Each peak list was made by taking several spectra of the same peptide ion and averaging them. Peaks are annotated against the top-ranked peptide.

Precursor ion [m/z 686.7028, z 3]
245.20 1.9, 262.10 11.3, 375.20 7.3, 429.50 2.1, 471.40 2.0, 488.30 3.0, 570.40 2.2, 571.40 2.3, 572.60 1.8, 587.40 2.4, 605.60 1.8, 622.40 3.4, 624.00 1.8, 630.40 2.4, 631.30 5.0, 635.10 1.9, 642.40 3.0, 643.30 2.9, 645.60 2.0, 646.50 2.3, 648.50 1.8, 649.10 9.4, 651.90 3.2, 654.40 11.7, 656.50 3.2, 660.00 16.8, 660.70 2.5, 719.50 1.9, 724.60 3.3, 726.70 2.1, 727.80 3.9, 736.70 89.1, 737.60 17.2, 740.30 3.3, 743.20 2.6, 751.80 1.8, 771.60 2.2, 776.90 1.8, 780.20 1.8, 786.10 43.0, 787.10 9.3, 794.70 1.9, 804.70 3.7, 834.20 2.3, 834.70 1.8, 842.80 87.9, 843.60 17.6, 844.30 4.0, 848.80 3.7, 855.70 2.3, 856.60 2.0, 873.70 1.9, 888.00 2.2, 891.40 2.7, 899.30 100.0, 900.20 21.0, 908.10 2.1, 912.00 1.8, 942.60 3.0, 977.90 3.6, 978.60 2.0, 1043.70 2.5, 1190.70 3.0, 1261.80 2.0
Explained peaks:
899.30  y_16^2
736.70  y_13^2
842.80  y_15^2
786.10  y_14^2
660.00  b_12^2
262.10  b_2
649.10  y_17^3
375.20  b_3
631.30  y_11^2
740.30  y_6
488.30  b_4
1190.70  y_10
942.60  y_8
1043.70  y_9
587.40  b_5
570.40  b_5-NH3
Best candidate: NM(+15.99)ILVPIAFTSDHIETLK (99%)
Explained intensity: 68% | Backbone bonds with an ion: 10 of 17 | Protein's organism: Schizosaccharomyces pombe | Order not shown by the fragments: P6-I7, S11-D12, H13-K18

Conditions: The sample was obtained from Schizosaccharomyces pombe. Which fragmentation method? CID. Fragment m/z values are accurate only to about 0.5.